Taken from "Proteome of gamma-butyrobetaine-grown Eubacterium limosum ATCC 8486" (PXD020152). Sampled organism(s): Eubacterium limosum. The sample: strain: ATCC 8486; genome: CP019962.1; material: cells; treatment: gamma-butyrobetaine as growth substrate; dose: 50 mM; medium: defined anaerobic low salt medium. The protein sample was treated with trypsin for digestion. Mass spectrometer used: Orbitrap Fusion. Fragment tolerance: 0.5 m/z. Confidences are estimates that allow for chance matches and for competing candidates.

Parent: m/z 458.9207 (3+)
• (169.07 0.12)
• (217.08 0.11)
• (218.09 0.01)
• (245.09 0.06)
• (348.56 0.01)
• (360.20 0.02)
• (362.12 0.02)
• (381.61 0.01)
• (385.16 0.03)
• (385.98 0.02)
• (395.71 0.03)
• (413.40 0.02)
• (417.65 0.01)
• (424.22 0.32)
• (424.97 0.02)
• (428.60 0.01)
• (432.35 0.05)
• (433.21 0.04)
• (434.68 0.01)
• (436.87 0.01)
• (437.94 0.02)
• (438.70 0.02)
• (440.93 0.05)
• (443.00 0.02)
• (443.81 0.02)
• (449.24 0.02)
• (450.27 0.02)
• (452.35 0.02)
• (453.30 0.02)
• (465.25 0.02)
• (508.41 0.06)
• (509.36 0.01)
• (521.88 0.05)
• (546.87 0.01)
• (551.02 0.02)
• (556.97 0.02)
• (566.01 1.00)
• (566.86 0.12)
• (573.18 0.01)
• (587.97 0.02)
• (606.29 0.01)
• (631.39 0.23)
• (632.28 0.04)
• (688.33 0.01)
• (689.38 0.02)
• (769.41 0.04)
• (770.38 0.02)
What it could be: {"LMDFVPVSPNKK": 0.99}
Modifications: none
Theoretical neutral mass: 1373.7377 Da
Bond coverage: 4 of 11
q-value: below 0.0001
Organism: Eubacterium limosum
Precursor neutral mass: 1373.740 Da
Fragment ions:
- a2, 217.08
- b2, 245.09
- b3, 360.20
- y7^2, 385.16
- y9^2, 508.41
- y10^2, 566.01
- y11^2, 631.39
- y7, 769.41
- y7 M+1, 770.38